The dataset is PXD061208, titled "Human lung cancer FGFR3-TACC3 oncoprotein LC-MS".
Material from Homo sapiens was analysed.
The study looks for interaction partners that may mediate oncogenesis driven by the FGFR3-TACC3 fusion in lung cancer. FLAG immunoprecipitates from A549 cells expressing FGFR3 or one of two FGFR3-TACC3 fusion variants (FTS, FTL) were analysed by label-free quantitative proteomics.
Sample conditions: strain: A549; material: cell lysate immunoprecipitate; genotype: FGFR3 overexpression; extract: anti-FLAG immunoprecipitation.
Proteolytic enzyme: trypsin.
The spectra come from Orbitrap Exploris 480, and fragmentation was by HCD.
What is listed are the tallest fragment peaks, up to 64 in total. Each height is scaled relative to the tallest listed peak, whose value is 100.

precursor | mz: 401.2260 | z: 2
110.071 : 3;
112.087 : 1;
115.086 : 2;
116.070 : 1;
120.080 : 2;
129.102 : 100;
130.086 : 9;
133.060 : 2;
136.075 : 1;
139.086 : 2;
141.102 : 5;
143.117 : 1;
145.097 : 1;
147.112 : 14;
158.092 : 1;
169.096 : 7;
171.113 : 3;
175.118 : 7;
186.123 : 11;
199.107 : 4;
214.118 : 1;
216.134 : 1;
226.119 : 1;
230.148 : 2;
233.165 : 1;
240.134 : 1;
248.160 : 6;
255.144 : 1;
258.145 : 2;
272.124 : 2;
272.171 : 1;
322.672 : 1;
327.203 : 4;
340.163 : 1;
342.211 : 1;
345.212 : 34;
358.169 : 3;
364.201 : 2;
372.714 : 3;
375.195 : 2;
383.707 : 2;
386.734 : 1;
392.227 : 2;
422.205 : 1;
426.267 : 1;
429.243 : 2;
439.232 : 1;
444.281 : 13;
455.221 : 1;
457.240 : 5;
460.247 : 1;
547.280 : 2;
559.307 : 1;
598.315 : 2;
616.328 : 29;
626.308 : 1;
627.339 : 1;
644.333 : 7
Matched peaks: 129.102 -> y1-H2O | 130.086 -> y1-NH3 | 147.112 -> y1 | 169.096 -> b2-NH3 | 171.113 -> int. PT-CO | 186.123 -> b2 | 199.107 -> int. PT | 226.119 -> b3-NH3 | 230.148 -> y2-H2O | 248.160 -> y2 | 272.124 -> int. GDV | 327.203 -> y3-H2O | 340.163 -> b4-H2O | 345.212 -> y3 | 358.169 -> b4 | 364.201 -> y7-NH3^2 | 372.714 -> y7^2 | 426.267 -> y4-H2O | 429.243 -> a5 | 439.232 -> b5-H2O | 444.281 -> y4 | 457.240 -> b5 | 559.307 -> y5 | 598.315 -> y6-H2O | 616.328 -> y6
Peptide: GKGDVPTK [almost certain, 99%]
Formula: C34H60N10O12
Mass error: -2.2 ppm
Bond coverage: 7 of 7
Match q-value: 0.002
Precursor neutral mass: 800.437 Da
Order not shown by the fragments: none